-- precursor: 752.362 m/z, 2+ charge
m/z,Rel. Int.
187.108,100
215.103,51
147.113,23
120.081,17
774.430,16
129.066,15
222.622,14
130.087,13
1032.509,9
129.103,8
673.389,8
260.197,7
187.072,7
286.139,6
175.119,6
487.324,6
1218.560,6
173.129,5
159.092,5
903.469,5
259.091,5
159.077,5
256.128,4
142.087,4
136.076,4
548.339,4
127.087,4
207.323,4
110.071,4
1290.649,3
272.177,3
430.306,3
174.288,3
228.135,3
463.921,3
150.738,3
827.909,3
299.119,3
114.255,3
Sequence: DVAGEEETGEGGLIK [0.99]
PTMs: none
Elemental formula: C62H102N16O27
Matched intensity: 73%
Taxon: Sordaria macrospora
Peak assignments:
* 129.066 = AG internal
* 129.103 = y1-H2O
* 130.087 = y1-NH3
* 147.113 = y1
* 159.077 = TG internal
* 187.072 = GE internal
* 187.108 = a2
* 215.103 = b2
* 228.135 = VAG internal
* 259.091 = EE internal
* 260.197 = y2
* 286.139 = b3
* 430.306 = y4
* 487.324 = y5
* 673.389 = y7
* 774.430 = y8
* 903.469 = y9
* 1032.509 = y10

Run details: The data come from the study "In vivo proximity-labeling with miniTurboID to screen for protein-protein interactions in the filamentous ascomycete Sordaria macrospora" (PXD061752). The sample material stems from Sordaria macrospora. Experimental condition: material: mycelium, biotin affinity-enriched proteins; medium: Biomalt maize medium. Peptides were generated by digestion with trypsin. Run on Q Exactive HF. The peak lists were processed by MaxQuant, which moves fragments of known charge to their 1+ m/z.